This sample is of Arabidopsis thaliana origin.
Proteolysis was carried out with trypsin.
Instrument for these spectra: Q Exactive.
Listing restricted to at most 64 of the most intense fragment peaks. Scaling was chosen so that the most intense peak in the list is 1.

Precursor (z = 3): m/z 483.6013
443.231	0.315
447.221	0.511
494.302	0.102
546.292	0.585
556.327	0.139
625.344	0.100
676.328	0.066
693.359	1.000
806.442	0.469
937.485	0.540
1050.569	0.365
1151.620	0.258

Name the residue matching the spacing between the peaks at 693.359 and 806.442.
The gap is 113.083, which matches leucine or isoleucine (L/I), residue mass 113.084.

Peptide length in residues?
13 residues long.

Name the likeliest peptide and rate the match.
{"SIPTIMIFVNGEK": 0.99}

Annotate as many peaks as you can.
693.359 y6 | 546.292 y5 | 937.485 y8 | 447.221 y4 | 806.442 y7 | 1050.569 y9 | 443.231 int PTIM | 1151.620 y10 | 494.302 b5-H2O | 625.344 b6-H2O | 676.328 y6-NH3

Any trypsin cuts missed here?
Zero missed sites.

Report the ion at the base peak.
m/z 693.359 is labelled y6, which refers to the last 6 residues (FVNGEK), charge 1+.